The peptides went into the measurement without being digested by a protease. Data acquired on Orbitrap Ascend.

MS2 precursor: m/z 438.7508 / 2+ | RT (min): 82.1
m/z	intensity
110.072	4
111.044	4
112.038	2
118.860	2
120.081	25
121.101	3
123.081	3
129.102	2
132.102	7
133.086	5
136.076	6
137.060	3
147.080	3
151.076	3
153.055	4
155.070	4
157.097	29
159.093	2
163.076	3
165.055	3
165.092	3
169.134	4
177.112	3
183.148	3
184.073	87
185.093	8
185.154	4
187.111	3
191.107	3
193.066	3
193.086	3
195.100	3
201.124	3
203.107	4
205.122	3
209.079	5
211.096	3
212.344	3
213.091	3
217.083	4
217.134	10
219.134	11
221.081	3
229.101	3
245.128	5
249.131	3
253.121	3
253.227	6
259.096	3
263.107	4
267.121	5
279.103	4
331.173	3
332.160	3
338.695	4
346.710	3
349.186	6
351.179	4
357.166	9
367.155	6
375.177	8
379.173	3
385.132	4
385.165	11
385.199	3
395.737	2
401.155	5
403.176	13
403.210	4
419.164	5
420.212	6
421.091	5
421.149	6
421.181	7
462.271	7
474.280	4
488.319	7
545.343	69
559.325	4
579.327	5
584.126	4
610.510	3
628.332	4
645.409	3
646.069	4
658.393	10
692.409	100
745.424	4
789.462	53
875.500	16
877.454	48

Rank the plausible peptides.
SPFGLRSL (confidence 0.99)

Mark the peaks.
imm F	120.08
y1	132.10
a2	157.10
b2	185.09
y2-H2O	201.12
y2	219.13
b3	332.16
y6++	346.71
int(FGLR)	474.28
y4	488.32
y5	545.34
y6	692.41
y7	789.46

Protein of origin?
Mannosyl-oligosaccharide glucosidase (MOGS, Q13724), residues 724 to 731.

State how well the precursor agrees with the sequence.
The deviation from the calculated m/z of 438.7505 is +0.6 ppm.

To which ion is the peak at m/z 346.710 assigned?
Peak at m/z 346.710, assigned y6++: the last 6 residues (FGLRSL), charge 2+.

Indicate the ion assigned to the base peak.
Ion y6 is the peak at m/z 692.409: the last 6 residues (FGLRSL), charge 1+.